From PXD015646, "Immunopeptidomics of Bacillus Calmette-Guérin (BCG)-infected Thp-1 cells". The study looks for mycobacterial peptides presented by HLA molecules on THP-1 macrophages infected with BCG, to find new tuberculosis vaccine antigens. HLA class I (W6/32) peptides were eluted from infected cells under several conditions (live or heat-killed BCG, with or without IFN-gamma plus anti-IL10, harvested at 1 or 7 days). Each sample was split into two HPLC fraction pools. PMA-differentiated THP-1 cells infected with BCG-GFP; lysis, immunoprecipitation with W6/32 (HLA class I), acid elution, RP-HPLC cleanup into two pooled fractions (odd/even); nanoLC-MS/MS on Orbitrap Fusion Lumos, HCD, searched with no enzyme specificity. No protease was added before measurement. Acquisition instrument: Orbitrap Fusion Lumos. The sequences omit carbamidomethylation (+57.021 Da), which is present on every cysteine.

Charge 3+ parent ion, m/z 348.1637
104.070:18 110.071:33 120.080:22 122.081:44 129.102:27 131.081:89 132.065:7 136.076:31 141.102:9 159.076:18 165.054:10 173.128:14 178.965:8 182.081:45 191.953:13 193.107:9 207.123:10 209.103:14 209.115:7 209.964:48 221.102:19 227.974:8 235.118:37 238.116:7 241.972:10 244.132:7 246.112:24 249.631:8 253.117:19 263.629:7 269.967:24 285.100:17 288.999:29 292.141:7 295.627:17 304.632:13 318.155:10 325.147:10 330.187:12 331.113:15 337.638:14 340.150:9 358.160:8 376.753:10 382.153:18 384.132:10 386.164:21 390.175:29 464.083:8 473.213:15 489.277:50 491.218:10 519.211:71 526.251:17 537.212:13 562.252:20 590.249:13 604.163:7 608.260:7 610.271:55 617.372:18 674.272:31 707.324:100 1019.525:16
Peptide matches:
1. ISAPHM(+15.99)HAY, probability 99%
Formula: C46H67N13O13S | Monoisotopic mass: 1041.4702 Da | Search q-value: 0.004 | Precursor neutral mass: 1041.469 Da | Order not fixed by the main ion series: I1-A3
Identified fragments: [(182.081, "y(1)"), (253.117, "y(2)"), (390.175, "y(3)"), (537.212, "y(4)"), (674.272, "y(5)"), (337.638, "y(5)(2+)"), (386.164, "y(6)(2+)"), (473.213, "y(4)-CH4SO"), (610.271, "y(5)-CH4SO"), (707.324, "y(6)-CH4SO"), (318.155, "b(6)-H2O(2+)"), (173.128, "a(2)"), (110.071, "imm. H"), (136.076, "imm. Y")]